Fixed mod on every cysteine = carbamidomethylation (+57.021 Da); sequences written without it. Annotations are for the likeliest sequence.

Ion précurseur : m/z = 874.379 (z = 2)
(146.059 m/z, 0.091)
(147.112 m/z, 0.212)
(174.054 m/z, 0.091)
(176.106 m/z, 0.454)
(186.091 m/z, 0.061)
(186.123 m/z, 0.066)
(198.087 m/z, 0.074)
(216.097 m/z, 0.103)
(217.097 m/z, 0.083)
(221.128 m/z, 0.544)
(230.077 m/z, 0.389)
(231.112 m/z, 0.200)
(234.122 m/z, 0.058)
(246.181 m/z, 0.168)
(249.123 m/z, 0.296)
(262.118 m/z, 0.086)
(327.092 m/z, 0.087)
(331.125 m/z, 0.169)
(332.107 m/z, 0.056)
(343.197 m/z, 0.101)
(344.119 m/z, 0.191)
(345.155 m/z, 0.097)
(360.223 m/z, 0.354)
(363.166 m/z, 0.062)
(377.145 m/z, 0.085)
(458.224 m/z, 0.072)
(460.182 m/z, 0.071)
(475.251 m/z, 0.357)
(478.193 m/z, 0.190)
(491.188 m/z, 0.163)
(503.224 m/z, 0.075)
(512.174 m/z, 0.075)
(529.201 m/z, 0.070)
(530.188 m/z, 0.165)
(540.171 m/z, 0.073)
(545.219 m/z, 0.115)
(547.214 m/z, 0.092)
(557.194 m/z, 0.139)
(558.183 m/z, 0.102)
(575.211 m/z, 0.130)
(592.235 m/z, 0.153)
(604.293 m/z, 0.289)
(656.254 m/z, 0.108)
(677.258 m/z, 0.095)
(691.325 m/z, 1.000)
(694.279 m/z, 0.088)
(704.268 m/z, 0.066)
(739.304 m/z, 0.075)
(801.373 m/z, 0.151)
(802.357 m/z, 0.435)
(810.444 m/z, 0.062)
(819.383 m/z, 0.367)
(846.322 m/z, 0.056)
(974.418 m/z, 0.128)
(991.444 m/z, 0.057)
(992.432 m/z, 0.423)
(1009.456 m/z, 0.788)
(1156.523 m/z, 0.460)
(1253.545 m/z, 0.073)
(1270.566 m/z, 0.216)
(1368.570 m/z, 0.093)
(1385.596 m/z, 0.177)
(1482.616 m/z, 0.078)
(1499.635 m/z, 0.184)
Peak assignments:
147.112: y1+ +K
246.181: y2+ +V
360.223: y3+ +N
475.251: y4+ +D
604.293: y5+ +E
691.325: y6+ +S
819.383: y7+ +Q
1009.456: y8+ +W[Trp->Kynurenin]
1156.523: y9+ +F
1270.566: y10+ +N
1385.596: y11+ +D
1499.635: y12+ +N
249.123: b2+ +FT
363.166: b3+ +N
478.193: b4+ +D
592.235: b5+ +N
739.304: b6+ +F
343.197: y3-NH3+
458.224: y4-NH3+
801.373: y7-H2O+
802.357: y7-NH3+
991.444: y8-H2O+
992.432: y8-NH3+
1253.545: y10-NH3+
1368.570: y11-NH3+
1482.616: y12-NH3+
231.112: b2-H2O+
345.155: b3-H2O+
460.182: b4-H2O+
575.211: b5-NH3+
221.128: a2+
198.087: TN-H2O internal
216.097: TN internal
230.077: ND internal
234.122: NF-CO internal
262.118: NF internal
331.125: TND internal
332.107: SED internal
344.119: NDN internal
377.145: DNF internal
491.188: NDNF internal
Peptide: FTNDNFW[Trp->Kynurenin]QSEDNVK
How sure: probable
Modified residues: oxidation to kynurenine on W7
Molecular formula: C76H106N20O28
Share of listed intensity explained: 79%
Bond coverage: 12 of 13
Organism: Flavobacterium johnsoniae
Neutral mass: 1746.743 Da
Stretches of unproven order: F1-T2

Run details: Source organism: Flavobacterium johnsoniae UW101. Recorded for this sample: strain: UW101; extract: SDS-PAGE gel bands, trypsin digest. Protease used: trypsin. Acquired on Orbitrap Fusion Lumos.